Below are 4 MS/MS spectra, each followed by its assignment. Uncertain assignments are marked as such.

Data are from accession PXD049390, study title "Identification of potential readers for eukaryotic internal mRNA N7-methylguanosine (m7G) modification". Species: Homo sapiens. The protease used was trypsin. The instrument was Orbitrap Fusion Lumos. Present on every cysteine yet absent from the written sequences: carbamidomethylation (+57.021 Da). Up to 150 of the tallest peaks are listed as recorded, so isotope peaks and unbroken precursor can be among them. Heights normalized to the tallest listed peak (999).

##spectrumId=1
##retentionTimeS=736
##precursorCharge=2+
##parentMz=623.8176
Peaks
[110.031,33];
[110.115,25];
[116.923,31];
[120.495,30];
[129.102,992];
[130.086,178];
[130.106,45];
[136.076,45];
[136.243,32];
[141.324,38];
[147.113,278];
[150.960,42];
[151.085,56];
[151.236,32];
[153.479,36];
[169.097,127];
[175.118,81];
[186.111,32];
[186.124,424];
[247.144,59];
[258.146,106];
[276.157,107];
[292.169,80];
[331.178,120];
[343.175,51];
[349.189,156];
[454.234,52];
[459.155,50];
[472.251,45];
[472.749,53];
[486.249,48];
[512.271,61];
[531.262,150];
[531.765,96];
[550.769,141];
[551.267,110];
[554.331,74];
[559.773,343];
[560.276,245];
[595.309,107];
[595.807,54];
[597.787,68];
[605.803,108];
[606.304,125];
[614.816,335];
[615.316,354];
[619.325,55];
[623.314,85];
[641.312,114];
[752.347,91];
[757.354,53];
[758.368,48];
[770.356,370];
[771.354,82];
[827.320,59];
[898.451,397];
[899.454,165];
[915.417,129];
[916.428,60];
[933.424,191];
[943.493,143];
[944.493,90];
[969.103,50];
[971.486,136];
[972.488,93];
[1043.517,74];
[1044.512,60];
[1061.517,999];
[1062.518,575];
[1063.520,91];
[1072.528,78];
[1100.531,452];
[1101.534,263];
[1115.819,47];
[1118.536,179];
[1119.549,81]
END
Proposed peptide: GKYKEETIEK with a sodium ion in place of a proton (+21.982 Da); the site is not settled (0.90)
Organism: Homo sapiens; Neutral mass: 1245.621 Da
Matched peaks:
ion	m/z
y1	147.113
y2	276.157
y5	641.312
y6	770.356
y7	898.451
y8	1061.517
y8 2+	531.262
y9 2+	595.309
b2	186.124
b3	349.189
b6	757.354
b8	971.486
b8 2+	486.249
b9	1100.531
b9 2+	550.769
y1-H2O	129.102
y1-NH3	130.086
y2-H2O	258.146
y6-H2O	752.347
y8-H2O	1043.517
b2-NH3	169.097
b3-H2O	331.178
a8	943.493
a9	1072.528
p-H2O 2+	614.816
int KY	292.169
Y immonium	136.076
y1-H2O iso1	130.106
y8 2+ iso1	531.765
b9 2+ iso1	551.267
y9 2+ iso1	595.807
p-H2O 2+ iso1	615.316
y6 iso1	771.354
y7 iso1	899.454
a8 iso1	944.493
b8 iso1	972.488
y8-H2O iso1	1044.512
y8 iso1	1062.518
y8 iso2	1063.520
b9 iso1	1101.534

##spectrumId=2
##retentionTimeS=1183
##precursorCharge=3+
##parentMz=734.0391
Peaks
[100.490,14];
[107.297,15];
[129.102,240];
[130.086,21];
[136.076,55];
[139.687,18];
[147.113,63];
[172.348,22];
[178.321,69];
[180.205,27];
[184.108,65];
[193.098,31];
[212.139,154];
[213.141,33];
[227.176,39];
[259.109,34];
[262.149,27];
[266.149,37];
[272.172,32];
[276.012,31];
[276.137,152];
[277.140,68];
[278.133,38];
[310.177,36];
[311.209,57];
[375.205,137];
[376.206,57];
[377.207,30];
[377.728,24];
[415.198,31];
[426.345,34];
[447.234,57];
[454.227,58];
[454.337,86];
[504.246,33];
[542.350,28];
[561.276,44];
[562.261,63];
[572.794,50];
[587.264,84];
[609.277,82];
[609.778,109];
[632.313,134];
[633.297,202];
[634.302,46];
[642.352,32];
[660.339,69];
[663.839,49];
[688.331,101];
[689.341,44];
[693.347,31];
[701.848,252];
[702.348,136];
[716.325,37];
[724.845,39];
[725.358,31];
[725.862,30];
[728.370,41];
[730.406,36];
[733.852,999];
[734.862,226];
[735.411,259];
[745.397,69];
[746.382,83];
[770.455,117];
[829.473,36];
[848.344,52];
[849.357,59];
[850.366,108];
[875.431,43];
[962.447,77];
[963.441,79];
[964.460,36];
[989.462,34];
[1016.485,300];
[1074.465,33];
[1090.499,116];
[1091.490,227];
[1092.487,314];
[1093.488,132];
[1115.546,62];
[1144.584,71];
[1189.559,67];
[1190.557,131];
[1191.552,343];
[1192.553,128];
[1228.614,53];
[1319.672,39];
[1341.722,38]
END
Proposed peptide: KKVWLDPNETN(deam)EIANANSR (0.70) / KKVWLDPNETNEIAN(deam)ANSR (0.20)
Localization is not certain.
Organism: Homo sapiens; Neutral mass: 2199.095 Da
Matched peaks for the first candidate:
ion	m/z
y2	262.149
y4	447.234
y5	561.276
y6	632.313
y7	745.397
y9	989.462
y10	1090.499
b2 2+	129.102
b4	542.350
b6	770.455
b11 2+	663.839
b12 2+	728.370
y17-H2O 2+	963.441

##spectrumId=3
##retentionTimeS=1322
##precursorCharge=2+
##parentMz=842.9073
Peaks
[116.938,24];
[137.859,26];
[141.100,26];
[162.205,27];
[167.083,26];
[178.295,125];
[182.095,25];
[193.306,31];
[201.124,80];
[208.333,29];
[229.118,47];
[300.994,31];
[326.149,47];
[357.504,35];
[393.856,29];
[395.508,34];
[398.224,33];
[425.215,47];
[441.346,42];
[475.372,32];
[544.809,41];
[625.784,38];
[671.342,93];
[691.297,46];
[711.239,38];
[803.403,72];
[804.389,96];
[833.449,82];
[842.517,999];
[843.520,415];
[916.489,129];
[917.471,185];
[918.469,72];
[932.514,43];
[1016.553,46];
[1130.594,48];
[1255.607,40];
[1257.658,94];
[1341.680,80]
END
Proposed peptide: DLDPNNVIIEQ(deam)EER (0.85)
Formula: C70H113N19O29; Theoretical neutral mass: 1683.7952 Da; Precursor error: +2.9 ppm; Organism: Homo sapiens; Neutral mass: 1683.800 Da
Matched peaks:
ion	m/z
y5	691.297
y6	804.389
y7	917.471
y8	1016.553
y9	1130.594
y11	1341.680
y11 2+	671.342
b2	229.118
a2	201.124
int PNN	326.149
y7 iso1	918.469

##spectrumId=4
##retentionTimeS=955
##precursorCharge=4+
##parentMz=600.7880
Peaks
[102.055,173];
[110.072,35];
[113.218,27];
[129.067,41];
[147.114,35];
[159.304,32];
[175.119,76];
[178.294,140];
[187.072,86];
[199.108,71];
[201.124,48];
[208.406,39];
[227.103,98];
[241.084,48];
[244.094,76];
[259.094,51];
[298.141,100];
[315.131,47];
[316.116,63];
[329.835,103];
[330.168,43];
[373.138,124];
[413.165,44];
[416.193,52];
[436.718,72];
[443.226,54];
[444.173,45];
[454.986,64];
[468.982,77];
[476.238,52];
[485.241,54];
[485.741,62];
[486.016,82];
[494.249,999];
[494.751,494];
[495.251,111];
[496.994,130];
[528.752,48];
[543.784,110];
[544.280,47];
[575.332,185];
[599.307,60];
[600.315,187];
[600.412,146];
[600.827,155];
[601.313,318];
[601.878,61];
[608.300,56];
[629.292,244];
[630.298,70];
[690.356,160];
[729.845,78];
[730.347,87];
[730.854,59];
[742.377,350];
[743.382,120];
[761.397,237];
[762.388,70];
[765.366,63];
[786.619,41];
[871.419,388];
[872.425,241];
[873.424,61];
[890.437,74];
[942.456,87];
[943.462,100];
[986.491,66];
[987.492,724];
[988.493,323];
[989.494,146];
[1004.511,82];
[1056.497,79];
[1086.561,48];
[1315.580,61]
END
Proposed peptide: KGQEADLEAGGEEVPEAN(deam)GSAGKR (0.99)
Formula: C97H158N30O41; Theoretical neutral mass: 2399.1201 Da; Precursor error: +1.2 ppm; Organism: Homo sapiens; Neutral mass: 2399.123 Da
Matched peaks:
ion	m/z
y1	175.119
y6	575.332
y7	690.356
y8	761.397
y9	890.437
y10	987.492
y10 2+	494.249
y10 3+	329.835
y11	1086.561
y11 2+	543.784
y12 2+	608.300
y15 2+	729.845
y16 2+	765.366
b4	443.226
b6	629.292
b7	742.377
b8	871.419
b9	942.456
b11	1056.497
b11 2+	528.752
y9-H2O 2+	436.718
y10-H2O 2+	485.241
int AG	129.067
int AD	187.072
int PE-CO	199.108
int PE	227.103
int EE-H2O	241.084
int GGE	244.094
int EE	259.094
int PEA	298.141
int GQE	315.131
int EAD	316.116
int GGEE	373.138
int PEAN(deam)	413.165
int QEAD	444.173
E immonium	102.055
y10 3+ iso1	330.168
y10-H2O 2+ iso1	485.741
y10 2+ iso1	494.751
y10 2+ iso2	495.251
y11 2+ iso1	544.280
b6 iso1	630.298
y15 2+ iso1	730.347
y15 2+ iso2	730.854
b7 iso1	743.382
b8 iso1	872.425
b8 iso2	873.424
b9 iso1	943.462
y10 iso1	988.493
y10 iso2	989.494